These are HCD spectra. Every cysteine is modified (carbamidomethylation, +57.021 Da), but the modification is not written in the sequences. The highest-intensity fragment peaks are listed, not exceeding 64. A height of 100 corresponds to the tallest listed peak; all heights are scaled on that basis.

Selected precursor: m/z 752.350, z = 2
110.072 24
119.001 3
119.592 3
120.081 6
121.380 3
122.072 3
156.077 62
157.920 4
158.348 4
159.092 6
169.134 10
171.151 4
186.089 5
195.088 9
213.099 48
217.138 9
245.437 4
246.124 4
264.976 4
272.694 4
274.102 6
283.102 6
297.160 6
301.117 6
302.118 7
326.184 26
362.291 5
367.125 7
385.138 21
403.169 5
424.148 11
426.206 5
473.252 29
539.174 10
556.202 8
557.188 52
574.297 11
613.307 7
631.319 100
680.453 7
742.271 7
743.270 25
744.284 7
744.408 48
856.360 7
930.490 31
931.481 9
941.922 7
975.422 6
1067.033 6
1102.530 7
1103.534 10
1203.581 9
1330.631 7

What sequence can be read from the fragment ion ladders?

From precursor m/z 752.350 and charge 2+, the neutral mass comes to 1502.685 Da.

y series | from C-terminus | start H2O + H+ (19.018):
y1 156.077: +137.059 = H
y2 213.099: +57.022 = G
y3 326.184: +113.085 = L/I
y4 473.252: +147.068 = F
y5 574.297: +101.045 = T
y6 631.319: +57.022 = G
y7 744.408: +113.089 = L/I
y8 930.490: +186.082 = W
y10 1102.530: +172.040 = a gap that fits D + G (order open)
y11 1203.581: +101.051 = T
Going from the last y ion to the whole peptide (MH+): 300.11 = a gap that fits H + Y, or N + W (order open)

Take a proton (1.007) as the start and read the b series from the N-terminus:
b2 186.089: +185.082 = a gap that fits A + N, or G + Q (order open)
b3 301.117: +115.028 = D

The steps fix [185.082]DT[172.040]WLGTFLGH, where a mass stands for residues that they leave open. L is written for L/I.

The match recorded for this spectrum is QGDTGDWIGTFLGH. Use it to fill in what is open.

QG weighs 185.080, for the gap of 185.082.
GD weighs 172.048, for the gap of 172.040.
Whole peptide: calculated 1502.679 Da, measured 1502.685.

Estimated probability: 0.99
Matched peaks:
| m/z | ion |
|---|---|
| 110.072 | immonium H |
| 120.081 | immonium F |
| 156.077 | y1 |
| 159.092 | immonium W |
| 186.089 | b2 |
| 195.088 | y2-H2O |
| 213.099 | y2 |
| 274.102 | int GDT |
| 283.102 | b3-H2O |
| 301.117 | b3 |
| 326.184 | y3 |
| 385.138 | b4-NH3 |
| 473.252 | y4 |
| 556.202 | b6-H2O |
| 557.188 | b6-NH3 |
| 574.297 | y5 |
| 613.307 | y6-H2O |
| 631.319 | y6 |
| 742.271 | b7-H2O |
| 743.270 | b7-NH3 |
| 744.408 | y7 |
| 856.360 | b8-NH3 |
| 930.490 | y8 |
| 1102.530 | y10 |
| 1103.534 | y10 iso1 |
| 1203.581 | y11 |
| 1330.631 | b13-H2O |